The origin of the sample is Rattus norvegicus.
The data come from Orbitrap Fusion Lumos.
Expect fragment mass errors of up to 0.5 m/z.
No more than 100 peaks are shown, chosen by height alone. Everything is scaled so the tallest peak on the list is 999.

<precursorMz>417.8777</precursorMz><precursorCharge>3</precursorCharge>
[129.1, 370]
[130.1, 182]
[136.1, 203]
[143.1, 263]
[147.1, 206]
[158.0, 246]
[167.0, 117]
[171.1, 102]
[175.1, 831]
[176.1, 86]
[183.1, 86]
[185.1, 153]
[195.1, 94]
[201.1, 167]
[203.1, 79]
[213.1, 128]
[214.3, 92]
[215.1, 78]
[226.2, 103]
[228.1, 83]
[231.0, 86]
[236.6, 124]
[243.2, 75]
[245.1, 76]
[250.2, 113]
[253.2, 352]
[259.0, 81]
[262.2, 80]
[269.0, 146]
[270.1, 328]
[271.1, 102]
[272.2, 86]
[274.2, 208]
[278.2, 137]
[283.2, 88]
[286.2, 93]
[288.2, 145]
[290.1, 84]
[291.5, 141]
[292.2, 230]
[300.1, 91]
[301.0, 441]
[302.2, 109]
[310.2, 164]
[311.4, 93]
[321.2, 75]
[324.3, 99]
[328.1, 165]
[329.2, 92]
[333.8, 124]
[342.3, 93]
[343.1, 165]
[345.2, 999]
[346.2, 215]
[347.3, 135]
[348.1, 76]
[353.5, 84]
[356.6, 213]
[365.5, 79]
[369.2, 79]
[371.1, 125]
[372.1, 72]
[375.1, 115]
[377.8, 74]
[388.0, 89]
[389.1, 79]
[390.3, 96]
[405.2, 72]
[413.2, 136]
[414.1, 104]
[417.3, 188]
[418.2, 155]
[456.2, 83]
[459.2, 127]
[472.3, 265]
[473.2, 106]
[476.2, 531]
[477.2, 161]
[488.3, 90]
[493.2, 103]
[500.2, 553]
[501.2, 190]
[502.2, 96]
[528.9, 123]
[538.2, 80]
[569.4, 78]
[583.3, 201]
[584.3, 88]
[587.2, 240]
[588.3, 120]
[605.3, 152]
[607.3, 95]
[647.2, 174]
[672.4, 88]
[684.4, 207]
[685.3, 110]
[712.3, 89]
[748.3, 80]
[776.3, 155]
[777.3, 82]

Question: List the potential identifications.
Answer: LRTEM(+15.99)EMGLR
Probability correct: 0.99

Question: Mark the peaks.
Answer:
ion	m/z
y1	175.1
y2	288.2
y3	345.2
y4	476.2
y5	605.3
b2	270.1
b3	371.1
b4	500.2
b5	647.2
b5++	324.3
b6	776.3
y1-NH3	158.0
y3-NH3	328.1
y4-NH3	459.2
b2-NH3	253.2
y4 isotope	477.2
b4 isotope	501.2
b6 isotope	777.3

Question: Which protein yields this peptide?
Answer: Hexokinase-1 (Hk1, P05708), residues 491 to 500.

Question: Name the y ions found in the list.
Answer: y1, y2, y3, y4 and y5.